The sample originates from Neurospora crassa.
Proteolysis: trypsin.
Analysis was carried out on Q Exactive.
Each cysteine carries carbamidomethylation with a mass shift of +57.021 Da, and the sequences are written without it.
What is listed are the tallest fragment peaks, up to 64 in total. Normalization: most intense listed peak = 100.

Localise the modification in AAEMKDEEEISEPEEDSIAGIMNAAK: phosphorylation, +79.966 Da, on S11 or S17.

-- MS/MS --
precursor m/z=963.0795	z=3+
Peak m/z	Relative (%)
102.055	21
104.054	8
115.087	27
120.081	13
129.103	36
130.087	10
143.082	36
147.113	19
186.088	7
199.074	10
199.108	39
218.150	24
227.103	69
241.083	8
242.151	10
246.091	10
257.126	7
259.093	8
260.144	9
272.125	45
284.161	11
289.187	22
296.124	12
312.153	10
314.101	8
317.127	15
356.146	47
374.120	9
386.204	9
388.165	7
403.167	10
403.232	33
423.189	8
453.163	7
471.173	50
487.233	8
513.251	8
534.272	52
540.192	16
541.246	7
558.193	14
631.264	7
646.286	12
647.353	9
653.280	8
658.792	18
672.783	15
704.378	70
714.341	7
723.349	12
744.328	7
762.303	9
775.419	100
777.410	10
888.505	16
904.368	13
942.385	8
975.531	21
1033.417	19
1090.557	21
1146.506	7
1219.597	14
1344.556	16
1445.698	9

The modification is assigned to S11: AAEMKDEEEIS(+79.97)EPEEDSIAGIMNAAK. What is seen for y10 at 975.531, y11 at 1090.557 and y12 at 1219.597 fits S11 and does not fit S17.

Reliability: confident
Ions assigned: 102.06 = immonium E | 104.05 = immonium M | 115.09 = a2 | 129.10 = y1-18 | 130.09 = y1-17 | 143.08 = b2 | 147.11 = y1 | 186.09 = NA internal | 199.11 = EP-28 internal | 218.15 = y2 | 227.10 = EP internal | 241.08 = EE-18 internal | 242.15 = IAG internal | 246.09 = MN internal | 257.13 = b5-18^2 | 259.09 = EE internal | 260.14 = MK internal | 272.13 = b3 | 289.19 = y3 | 317.13 = MNA internal | 356.15 = EPE internal | 374.12 = DEE internal | 386.20 = y4-17 | 388.17 = b7^2 | 403.17 = b4 | 403.23 = y4 | 471.17 = PEED internal | 513.25 = b5-18 | 534.27 = y5 | 646.29 = b6 | 647.35 = y6 | 672.78 = b12-98^2 | 704.38 = y7 | 714.34 = y14-18^2 | 723.35 = y14^2 | 775.42 = y8 | 888.51 = y9 | 904.37 = b8 | 975.53 = y10 | 1033.42 = b9 | 1090.56 = y11 | 1146.51 = b10 | 1219.60 = y12 | 1344.56 = b12-98 | 1445.70 = y14